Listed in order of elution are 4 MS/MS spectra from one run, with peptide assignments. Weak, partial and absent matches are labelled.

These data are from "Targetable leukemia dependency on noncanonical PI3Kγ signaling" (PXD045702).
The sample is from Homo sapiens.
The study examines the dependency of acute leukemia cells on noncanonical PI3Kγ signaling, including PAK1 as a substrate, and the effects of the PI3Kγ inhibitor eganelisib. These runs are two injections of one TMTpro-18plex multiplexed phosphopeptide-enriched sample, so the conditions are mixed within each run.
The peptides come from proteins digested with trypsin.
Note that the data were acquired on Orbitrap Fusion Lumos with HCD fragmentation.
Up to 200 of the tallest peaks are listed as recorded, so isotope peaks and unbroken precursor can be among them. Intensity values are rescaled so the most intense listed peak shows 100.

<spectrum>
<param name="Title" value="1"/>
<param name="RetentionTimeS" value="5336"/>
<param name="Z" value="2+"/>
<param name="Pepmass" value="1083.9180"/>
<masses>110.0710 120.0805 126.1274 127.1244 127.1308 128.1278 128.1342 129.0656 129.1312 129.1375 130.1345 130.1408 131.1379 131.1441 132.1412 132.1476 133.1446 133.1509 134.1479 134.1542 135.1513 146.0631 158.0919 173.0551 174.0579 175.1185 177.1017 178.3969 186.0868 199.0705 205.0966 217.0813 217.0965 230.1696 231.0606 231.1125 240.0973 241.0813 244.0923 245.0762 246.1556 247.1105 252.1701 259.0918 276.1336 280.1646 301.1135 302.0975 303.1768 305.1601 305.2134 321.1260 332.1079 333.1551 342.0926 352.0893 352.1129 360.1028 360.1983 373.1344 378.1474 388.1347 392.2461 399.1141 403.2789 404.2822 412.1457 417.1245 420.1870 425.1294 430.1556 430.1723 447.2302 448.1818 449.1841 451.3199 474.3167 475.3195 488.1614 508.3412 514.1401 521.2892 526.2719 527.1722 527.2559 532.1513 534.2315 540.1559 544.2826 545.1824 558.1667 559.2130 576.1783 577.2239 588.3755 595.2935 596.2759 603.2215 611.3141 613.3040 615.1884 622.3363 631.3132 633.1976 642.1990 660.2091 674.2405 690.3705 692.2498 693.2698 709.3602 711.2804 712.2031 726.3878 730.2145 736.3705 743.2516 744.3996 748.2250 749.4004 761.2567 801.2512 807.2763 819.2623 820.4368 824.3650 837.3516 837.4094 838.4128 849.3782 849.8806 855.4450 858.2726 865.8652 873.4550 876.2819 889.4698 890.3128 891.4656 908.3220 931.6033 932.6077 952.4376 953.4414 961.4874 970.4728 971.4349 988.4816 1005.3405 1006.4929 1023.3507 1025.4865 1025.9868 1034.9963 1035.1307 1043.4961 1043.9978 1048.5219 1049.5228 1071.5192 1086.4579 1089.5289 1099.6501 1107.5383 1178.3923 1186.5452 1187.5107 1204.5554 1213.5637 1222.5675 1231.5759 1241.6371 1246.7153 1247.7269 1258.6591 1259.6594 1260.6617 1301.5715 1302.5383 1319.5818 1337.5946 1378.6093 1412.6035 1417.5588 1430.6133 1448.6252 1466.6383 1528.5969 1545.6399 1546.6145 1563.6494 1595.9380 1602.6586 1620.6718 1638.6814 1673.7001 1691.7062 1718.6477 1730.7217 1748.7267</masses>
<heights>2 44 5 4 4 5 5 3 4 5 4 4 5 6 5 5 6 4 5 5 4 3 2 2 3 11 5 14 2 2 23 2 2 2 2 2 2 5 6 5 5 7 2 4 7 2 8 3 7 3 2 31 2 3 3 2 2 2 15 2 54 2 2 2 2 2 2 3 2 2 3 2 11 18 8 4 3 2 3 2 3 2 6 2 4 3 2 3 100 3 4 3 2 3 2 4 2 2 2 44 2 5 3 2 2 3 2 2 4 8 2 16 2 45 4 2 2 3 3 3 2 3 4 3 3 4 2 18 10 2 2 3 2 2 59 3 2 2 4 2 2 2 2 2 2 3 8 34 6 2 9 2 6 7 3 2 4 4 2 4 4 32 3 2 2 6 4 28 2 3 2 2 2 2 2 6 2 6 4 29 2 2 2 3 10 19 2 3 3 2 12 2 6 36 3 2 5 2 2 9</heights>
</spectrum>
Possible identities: {"(+42.01)-MFGAGDEDDTDFLS(+79.97)PSGGAR": "99%"}
Labelled peaks: y6 at 544.2826 | y9-H3PO4 at 873.4550 | b3 at 378.1474 | y8-H3PO4 at 726.3878 | immonium F at 120.0805 | y7-H3PO4 at 613.3040 | y16-H3PO4 at 1620.6718 | y10-H3PO4 at 988.4816 | y11-H3PO4 at 1089.5289 | b2 at 321.1260 | y13-H3PO4 at 1319.5818 | y12-H3PO4 at 1204.5554 | internal FG at 205.0966 | y14-H3PO4 at 1448.6252 | y7 at 711.2804 | y4 at 360.1983 | y15-H3PO4 at 1563.6494 | y1 at 175.1185 | y5 at 447.2302 | y18-H3PO4 at 1748.7267 | internal GAGD at 301.1135 | y9 at 971.4349 | y7-H2O at 693.2698 | y3 at 303.1768 | internal FGA at 276.1336 | reporter ion at 133.1446 | reporter ion at 131.1441 | internal AGD at 244.0923 | y6-H2O at 526.2719 | internal DE at 245.0762 | y17-H3PO4 at 1691.7062 | internal FG-CO at 177.1017 | reporter ion at 134.1542 | reporter ion at 132.1476 | reporter ion at 131.1379 | reporter ion at 128.1342 | reporter ion at 129.1375 | reporter ion at 132.1412 | reporter ion at 134.1479 | reporter ion at 128.1278 | y2 at 246.1556 | reporter ion at 126.1274 | y10 at 1086.4579 | reporter ion at 127.1308 | reporter ion at 129.1312 | y12 at 1302.5383 | y8 at 824.3650 | reporter ion at 130.1345 | reporter ion at 130.1408 | y11 at 1187.5107 | reporter ion at 135.1513 | y6-NH3 at 527.2559 | reporter ion at 127.1244 | reporter ion at 133.1509 | b1 at 174.0579 | internal FGAG at 333.1551 | y13 at 1417.5588 | internal GDED at 417.1245 | internal GDE at 302.0975 | internal GA at 129.0656 | internal DED-H2O at 342.0926 | a1 at 146.0631 | y14-H2O at 1528.5969 | internal GD at 173.0551 | y16 at 1718.6477 | internal DDT at 332.1079 | internal GAG at 186.0868 | b11-H2O at 1178.3923 | internal S(+79.97)PS at 352.0893 | b6-H2O at 603.2215 | internal DT at 217.0813 | y1-NH3 at 158.0919 | y14 at 1546.6145 | internal DED at 360.1028 | internal AGDE at 373.1344 | internal DT-H2O at 199.0705 | internal DD at 231.0606

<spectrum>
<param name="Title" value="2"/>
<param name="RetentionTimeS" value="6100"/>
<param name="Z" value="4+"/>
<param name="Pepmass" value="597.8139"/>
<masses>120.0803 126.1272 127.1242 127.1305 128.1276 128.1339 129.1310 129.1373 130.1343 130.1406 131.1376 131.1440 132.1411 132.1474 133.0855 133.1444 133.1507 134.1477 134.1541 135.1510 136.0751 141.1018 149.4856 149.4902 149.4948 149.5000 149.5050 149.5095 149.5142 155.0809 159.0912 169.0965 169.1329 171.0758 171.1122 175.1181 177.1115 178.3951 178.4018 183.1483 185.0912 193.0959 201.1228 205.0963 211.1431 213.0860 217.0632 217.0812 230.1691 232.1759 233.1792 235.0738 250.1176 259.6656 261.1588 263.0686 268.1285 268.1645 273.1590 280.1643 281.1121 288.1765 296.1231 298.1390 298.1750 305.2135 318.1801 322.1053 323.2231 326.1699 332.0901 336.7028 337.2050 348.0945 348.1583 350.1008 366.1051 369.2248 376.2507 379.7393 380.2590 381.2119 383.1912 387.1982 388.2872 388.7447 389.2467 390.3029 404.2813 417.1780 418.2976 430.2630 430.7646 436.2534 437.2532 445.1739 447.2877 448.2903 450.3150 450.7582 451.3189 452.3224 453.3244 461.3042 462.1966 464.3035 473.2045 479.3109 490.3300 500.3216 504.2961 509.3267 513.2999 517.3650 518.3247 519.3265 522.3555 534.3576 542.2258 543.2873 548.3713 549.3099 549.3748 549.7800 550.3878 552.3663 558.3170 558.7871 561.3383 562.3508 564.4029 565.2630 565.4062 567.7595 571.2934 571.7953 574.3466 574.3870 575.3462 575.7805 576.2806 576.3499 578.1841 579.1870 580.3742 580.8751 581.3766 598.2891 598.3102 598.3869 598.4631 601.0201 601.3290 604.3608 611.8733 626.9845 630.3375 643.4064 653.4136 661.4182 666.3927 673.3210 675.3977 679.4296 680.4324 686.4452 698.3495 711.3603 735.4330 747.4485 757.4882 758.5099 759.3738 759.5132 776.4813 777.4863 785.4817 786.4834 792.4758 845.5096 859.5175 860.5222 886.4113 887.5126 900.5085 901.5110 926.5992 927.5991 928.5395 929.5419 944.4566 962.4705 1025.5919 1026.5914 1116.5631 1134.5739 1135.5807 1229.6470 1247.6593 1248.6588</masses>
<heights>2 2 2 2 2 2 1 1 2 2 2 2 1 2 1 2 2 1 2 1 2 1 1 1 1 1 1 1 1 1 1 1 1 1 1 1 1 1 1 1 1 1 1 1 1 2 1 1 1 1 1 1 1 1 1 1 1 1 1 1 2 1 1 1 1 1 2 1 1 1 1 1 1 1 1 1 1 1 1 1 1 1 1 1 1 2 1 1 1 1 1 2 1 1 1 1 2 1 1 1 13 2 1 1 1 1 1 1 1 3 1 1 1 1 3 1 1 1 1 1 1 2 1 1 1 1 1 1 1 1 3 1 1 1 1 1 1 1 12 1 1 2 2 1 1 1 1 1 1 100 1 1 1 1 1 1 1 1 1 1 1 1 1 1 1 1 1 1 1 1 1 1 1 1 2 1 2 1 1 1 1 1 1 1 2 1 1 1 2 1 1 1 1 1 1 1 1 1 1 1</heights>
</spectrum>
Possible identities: {"(+304.21)-AAAGPLDM(+15.99)SLPST(+79.97)PDIK(+304.21)": "95%"}
Labelled peaks: y1 at 451.3189 | b4 at 575.3462 | y2 at 564.4029 | b3 at 518.3247 | b4 M+1 at 576.3499 | b2 at 447.2877 | b6 at 785.4817 | reporter ion at 130.1406 | y4 at 776.4813 | y5-H3PO4++ at 430.2630 | b7 at 900.5085 | internal PD at 213.0860 | reporter ion at 128.1339 | reporter ion at 132.1474 | reporter ion at 131.1440 | reporter ion at 127.1242 | reporter ion at 133.1444 | reporter ion at 130.1343 | reporter ion at 131.1376 | reporter ion at 134.1541 | reporter ion at 133.1507 | internal PST(+79.97)PD at 578.1841 | reporter ion at 128.1276 | y1 M+1 at 452.3224 | reporter ion at 126.1272 | reporter ion at 127.1305 | y4++ at 388.7447 | reporter ion at 135.1510 | reporter ion at 129.1373 | y5-H3PO4 at 859.5175 | reporter ion at 129.1310 | internal PLD at 326.1699 | y3 at 679.4296 | reporter ion at 134.1477 | reporter ion at 132.1411 | tag ion at 305.2135 | internal DM(+15.99)S-H2O at 332.0901 | internal PST(+79.97) at 366.1051 | y5-H3PO4++ M+1 at 430.7646 | b1 at 376.2507 | b10 at 1247.6593 | internal DM(+15.99) at 263.0686 | y7++ at 571.2934 | b6 M+1 at 786.4834 | internal PS at 185.0912 | y2 M+1 at 565.4062 | internal GPLD at 383.1912 | y3-H2O at 661.4182 | internal DM(+15.99)S at 350.1008 | internal GPL at 268.1645 | b7 M+1 at 901.5110 | internal PL-CO at 183.1483 | y15-H2O++ at 962.4705 | b2 M+1 at 448.2903 | internal PL at 211.1431 | y7++ M+1 at 571.7953 | y3 M+1 at 680.4324 | y4 M+1 at 777.4863 | y5-H3PO4 M+1 at 860.5222 | internal SLP-H2O at 280.1643 | a6 at 757.4882 | b3 M+1 at 519.3265 | internal PST(+79.97)PD M+1 at 579.1870 | a3 at 490.3300 | b10 M+1 at 1248.6588 | b9-H2O at 1116.5631 | b10-H2O at 1229.6470 | internal PLDM(+15.99) at 473.2045 | internal SLP at 298.1750 | internal M(+15.99)S-H2O at 217.0632 | b9 at 1134.5739 | internal PST(+79.97)-H2O at 348.0945 | y4++ M+1 at 389.2467 | internal PLDM(+15.99)SL at 673.3210 | internal M(+15.99)SL at 348.1583 | y1 M+2 at 453.3244 | internal GP at 155.0809 | b9 M+1 at 1135.5807 | y4-H2O++ at 379.7393 | internal SL at 201.1228 | internal M(+15.99)S at 235.0738

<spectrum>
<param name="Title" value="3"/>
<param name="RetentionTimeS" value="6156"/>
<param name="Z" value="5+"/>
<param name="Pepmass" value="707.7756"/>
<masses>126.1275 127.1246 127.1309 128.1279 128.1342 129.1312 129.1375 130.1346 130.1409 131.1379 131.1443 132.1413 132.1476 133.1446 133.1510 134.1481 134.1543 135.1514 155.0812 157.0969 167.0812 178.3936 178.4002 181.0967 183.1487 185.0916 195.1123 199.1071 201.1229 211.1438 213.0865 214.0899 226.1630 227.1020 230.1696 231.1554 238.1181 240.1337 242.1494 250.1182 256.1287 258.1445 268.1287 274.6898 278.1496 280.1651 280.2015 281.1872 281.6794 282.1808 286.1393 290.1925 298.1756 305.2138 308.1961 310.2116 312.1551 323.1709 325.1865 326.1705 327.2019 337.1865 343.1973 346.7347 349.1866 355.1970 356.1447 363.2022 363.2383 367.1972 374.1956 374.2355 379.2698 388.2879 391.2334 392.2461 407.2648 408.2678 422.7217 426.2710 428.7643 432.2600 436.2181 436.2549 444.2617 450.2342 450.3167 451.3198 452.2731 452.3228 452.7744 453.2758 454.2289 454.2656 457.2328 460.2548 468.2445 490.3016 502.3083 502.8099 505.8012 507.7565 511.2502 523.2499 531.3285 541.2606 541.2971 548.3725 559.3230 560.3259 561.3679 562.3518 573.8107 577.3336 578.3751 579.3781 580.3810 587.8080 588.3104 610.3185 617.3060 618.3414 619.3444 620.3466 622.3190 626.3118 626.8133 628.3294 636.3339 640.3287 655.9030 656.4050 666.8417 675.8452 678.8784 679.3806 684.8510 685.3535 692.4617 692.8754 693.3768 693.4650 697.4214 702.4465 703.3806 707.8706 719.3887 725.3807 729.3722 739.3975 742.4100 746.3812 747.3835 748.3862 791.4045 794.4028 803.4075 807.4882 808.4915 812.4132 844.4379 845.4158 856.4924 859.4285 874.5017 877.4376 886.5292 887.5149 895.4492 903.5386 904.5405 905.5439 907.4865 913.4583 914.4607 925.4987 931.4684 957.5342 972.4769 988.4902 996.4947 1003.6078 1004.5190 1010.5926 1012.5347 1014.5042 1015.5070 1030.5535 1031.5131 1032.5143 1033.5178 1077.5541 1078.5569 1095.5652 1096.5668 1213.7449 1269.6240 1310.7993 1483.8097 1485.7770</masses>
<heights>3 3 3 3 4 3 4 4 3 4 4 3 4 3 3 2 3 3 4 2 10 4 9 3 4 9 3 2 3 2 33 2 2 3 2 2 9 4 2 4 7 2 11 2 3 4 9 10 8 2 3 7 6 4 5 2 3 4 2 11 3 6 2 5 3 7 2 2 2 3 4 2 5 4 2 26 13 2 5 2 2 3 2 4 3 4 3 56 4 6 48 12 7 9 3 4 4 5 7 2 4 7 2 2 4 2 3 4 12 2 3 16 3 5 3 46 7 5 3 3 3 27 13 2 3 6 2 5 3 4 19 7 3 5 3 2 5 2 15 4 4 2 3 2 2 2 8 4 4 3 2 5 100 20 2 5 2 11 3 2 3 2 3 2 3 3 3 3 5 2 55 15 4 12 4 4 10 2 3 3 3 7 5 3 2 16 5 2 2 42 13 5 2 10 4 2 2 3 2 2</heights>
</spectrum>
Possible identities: {"(+304.21)-SPEEPSTPGT(+79.97)VVSSPSISTPPIVPDIQK(+304.21)": "35%", "(+304.21)-SPEEPST(+79.97)PGTVVSSPSISTPPIVPDIQK(+304.21)": "20%", "(+304.21)-SPEEPSTPGTVVSS(+79.97)PSISTPPIVPDIQK(+304.21)": "10%", "(+304.21)-SPEEPSTPGTVVSSPSIST(+79.97)PPIVPDIQK(+304.21)": "10%"}
The doubt is over which residue is modified.
Labelled peaks, taking the likeliest candidate: b4 at 747.3835 | y1 at 451.3198 | y5 at 904.5405 | y5++ at 452.7744 | y2 at 579.3781 | b7 at 1032.5143 | internal PD at 213.0865 | b3 at 618.3414 | b1 at 392.2461 | b4 M+1 at 748.3862 | y9++ at 655.9030 | b7-H2O at 1014.5042 | y2-NH3 at 562.3518 | y5 M+1 at 905.5439 | y3 at 692.4617 | internal PPIV at 407.2648 | internal PPIVPD at 619.3444 | b7 M+1 at 1033.5178 | y5++ M+1 at 453.2758 | b6-H2O at 913.4583 | internal PST-H2O at 268.1287 | internal PDI at 326.1705 | y4 at 807.4882 | internal PS-H2O at 167.0812 | b6 at 931.4684 | internal TPG-H2O at 238.1181 | internal PS at 185.0916 | y2-NH3++ at 281.6794 | a4 at 719.3887 | y9++ M+1 at 656.4050 | y2++ at 290.1925 | y6++ at 502.3083 | internal PDIQ at 454.2289 | y6 at 1003.6078 | y2 M+1 at 580.3810 | internal TPG at 256.1287 | y1 M+1 at 452.3228 | internal PSI at 298.1756 | internal PPI at 308.1961 | y3++ at 346.7347 | b7-H2O M+1 at 1015.5070 | a7 at 1004.5190 | internal PSI-H2O at 280.1651 | internal PG at 155.0812 | tag ion at 305.2138 | reporter ion at 129.1375 | b6-H2O M+1 at 914.4607 | internal PI-CO at 183.1487 | reporter ion at 132.1476 | reporter ion at 131.1379 | reporter ion at 128.1342 | reporter ion at 130.1346 | reporter ion at 131.1443 | b4-H2O at 729.3722 | internal SI at 201.1229 | y5-NH3++ at 444.2617 | reporter ion at 133.1510 | reporter ion at 132.1413 | reporter ion at 128.1279 | reporter ion at 127.1246 | reporter ion at 129.1312 | reporter ion at 130.1409 | reporter ion at 126.1275 | reporter ion at 127.1309 | reporter ion at 135.1514 | y4 M+1 at 808.4915 | reporter ion at 133.1446 | y2-H2O at 561.3679 | b5 at 844.4379 | internal PST at 286.1393 | reporter ion at 134.1543 | internal TP-H2O at 181.0967 | y10-H2O++ at 697.4214 | y9 at 1310.7993 | y5-NH3 at 887.5149 | internal VPD at 312.1551 | y5-H2O at 886.5292 | internal PP at 195.1123 | internal PE at 227.1020 | internal PI at 211.1438 | y2-NH3++ M+1 at 282.1808 | y6++ M+1 at 502.8099 | internal PD M+1 at 214.0899 | y8 at 1213.7449 | reporter ion at 134.1481 | internal PPIVPD M+1 at 620.3466 | b10-H3PO4 at 1269.6240 | internal PPIV M+1 at 408.2678 | internal IQ at 242.1494 | internal PIV at 310.2116 | internal PS-CO at 157.0969 | internal PEE at 356.1447 | internal TP at 199.1071 | y3 M+1 at 693.4650 | y1++ at 226.1630

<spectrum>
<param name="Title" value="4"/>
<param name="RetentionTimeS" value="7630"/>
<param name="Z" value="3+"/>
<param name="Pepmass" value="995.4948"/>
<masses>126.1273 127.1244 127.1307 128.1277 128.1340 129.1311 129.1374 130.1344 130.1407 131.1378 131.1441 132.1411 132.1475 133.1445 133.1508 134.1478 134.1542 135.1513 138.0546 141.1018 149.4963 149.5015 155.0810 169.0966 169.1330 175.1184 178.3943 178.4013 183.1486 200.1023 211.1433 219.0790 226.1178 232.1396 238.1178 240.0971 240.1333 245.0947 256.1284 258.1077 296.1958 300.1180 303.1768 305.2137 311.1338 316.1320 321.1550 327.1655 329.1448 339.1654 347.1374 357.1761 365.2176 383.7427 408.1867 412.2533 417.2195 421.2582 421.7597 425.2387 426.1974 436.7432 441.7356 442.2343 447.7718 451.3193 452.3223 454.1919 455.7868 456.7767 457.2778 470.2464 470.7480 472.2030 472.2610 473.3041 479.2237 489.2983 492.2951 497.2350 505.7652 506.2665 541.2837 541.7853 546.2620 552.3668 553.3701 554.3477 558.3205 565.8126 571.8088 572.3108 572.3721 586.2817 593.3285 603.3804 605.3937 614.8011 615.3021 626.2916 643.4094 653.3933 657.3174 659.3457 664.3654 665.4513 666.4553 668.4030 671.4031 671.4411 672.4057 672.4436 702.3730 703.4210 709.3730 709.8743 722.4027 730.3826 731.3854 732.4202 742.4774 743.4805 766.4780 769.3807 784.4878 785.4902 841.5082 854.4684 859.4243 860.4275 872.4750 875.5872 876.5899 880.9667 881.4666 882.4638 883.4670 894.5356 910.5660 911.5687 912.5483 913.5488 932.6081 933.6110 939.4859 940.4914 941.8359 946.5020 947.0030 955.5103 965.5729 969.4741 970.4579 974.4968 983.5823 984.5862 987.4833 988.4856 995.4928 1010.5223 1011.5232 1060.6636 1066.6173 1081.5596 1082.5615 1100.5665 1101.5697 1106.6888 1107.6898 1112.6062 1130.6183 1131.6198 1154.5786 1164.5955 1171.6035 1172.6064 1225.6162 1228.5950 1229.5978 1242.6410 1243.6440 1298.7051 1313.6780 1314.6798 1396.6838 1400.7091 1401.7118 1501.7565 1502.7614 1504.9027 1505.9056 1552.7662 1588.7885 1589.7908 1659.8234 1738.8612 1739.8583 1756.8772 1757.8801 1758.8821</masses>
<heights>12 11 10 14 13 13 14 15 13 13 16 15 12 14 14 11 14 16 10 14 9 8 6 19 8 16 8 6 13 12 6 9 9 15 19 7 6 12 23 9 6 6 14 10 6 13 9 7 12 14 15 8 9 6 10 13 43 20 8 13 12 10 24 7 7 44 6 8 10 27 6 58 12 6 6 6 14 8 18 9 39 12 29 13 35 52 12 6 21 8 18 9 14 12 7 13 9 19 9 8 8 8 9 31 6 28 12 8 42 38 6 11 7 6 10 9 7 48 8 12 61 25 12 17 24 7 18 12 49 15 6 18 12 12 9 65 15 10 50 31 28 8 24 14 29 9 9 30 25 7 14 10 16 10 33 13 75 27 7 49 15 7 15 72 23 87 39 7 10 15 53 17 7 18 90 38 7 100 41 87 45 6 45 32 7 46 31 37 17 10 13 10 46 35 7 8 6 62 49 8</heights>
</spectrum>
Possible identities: {"(+304.21)-PSS(+79.97)LLGAAM(+15.99)PASTSAAALQEALENAGR": "50%", "(+304.21)-PS(+79.97)SLLGAAM(+15.99)PASTSAAALQEALENAGR": "45%"}
The doubt is over which residue is modified.
Labelled peaks, taking the likeliest candidate: b9 at 1228.5950 | y11 at 1171.6035 | y12 at 1242.6410 | y10 at 1100.5665 | y9 at 987.4833 | b8 at 1081.5596 | b5 at 882.4638 | y18 at 1756.8772 | b9-H3PO4 at 1130.6183 | y8 at 859.4243 | y18 M+1 at 1757.8801 | b7 at 1010.5223 | y7 at 730.3826 | y16 at 1588.7885 | y14 at 1400.7091 | y13 at 1313.6780 | y12 M+1 at 1243.6440 | y4 at 417.2195 | b4-H3PO4 at 671.4031 | b9 M+1 at 1229.5978 | y10 M+1 at 1101.5697 | y11 M+1 at 1172.6064 | y15 at 1501.7565 | y5 at 546.2620 | y16 M+1 at 1589.7908 | b8-H3PO4 at 983.5823 | y13 M+1 at 1314.6798 | y6 at 659.3457 | y14 M+1 at 1401.7118 | b6 at 939.4859 | b7-H3PO4 at 912.5483 | y9 M+1 at 988.4856 | b5-H3PO4 at 784.4878 | internal PAS at 256.1284 | b8 M+1 at 1082.5615 | b3-H3PO4 at 558.3205 | internal PA at 169.0966 | internal PAS-H2O at 238.1178 | b6-H3PO4 at 841.5082 | b9-CH4SO at 1164.5955 | b9-H3PO4 M+1 at 1131.6198 | b4 at 769.3807 | y15 M+1 at 1502.7614 | y9-NH3 at 970.4579 | reporter ion at 131.1441 | reporter ion at 135.1513 | y1 at 175.1184 | y8 M+1 at 860.4275 | b7 M+1 at 1011.5232 | reporter ion at 130.1344 | b5 M+1 at 883.4670 | internal GAAM(+15.99) at 347.1374 | reporter ion at 132.1411 | y2 at 232.1396 | reporter ion at 128.1277 | reporter ion at 134.1542 | reporter ion at 133.1445 | y3 at 303.1768 | reporter ion at 129.1374 | internal LEN-H2O at 339.1654 | internal PA-CO at 141.1018 | reporter ion at 133.1508 | reporter ion at 129.1311 | reporter ion at 128.1340 | reporter ion at 131.1378 | reporter ion at 130.1407 | b8-H3PO4 M+1 at 984.5862 | internal AM(+15.99)P at 316.1320 | internal GAA at 200.1023 | reporter ion at 126.1273 | reporter ion at 132.1475 | internal M(+15.99)P at 245.0947 | a5 at 854.4684 | internal QEA at 329.1448 | reporter ion at 134.1478 | reporter ion at 127.1244 | y9-H2O at 969.4741 | tag ion at 305.2137 | reporter ion at 127.1307 | internal AM(+15.99) at 219.0790 | internal QE at 258.1077 | b6 M+1 at 940.4914 | y18-H2O at 1738.8612 | y18 M+2 at 1758.8821 | b7-H3PO4 M+1 at 913.5488 | internal LEN at 357.1761 | y7 M+1 at 731.3854 | b2 at 489.2983 | y11-NH3 at 1154.5786 | y17 at 1659.8234 | b5-H3PO4 M+1 at 785.4902 | b11 at 1396.6838 | y12-NH3 at 1225.6162 | precursor+++ at 995.4928 | internal QE-H2O at 240.0971 | internal QEA-H2O at 311.1338 | b4-H3PO4 M+1 at 672.4057 | b11-H3PO4 at 1298.7051 | y18-H2O M+1 at 1739.8583